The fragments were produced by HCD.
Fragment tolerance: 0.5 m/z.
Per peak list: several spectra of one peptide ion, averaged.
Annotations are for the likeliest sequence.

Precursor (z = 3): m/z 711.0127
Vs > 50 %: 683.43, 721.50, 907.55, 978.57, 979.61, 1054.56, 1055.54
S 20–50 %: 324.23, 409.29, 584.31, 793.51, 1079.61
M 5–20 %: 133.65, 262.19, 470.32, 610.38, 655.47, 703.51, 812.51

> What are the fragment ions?
  262.19 y2
  324.23 b3
  409.29 y3
  470.32 b10²⁺
  584.31 b5
  655.47 a6
  683.43 b6
  703.51 y6-H2O
  721.50 y6
  793.51 b8-H2O
  907.55 y8
  978.57 y9
  979.61 y9 isotope
  1054.56 b11
  1055.54 b11 isotope

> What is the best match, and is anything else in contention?
1) SHVMEVAGGADVADAIAQFSR (99%)

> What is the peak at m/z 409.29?
The identity of the m/z 409.29 peak is y3: the last 3 residues (FSR), charge 1+.

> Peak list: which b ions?
b3, b5, b6, b10 and b11.

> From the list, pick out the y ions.
y2, y3, y6, y8 and y9.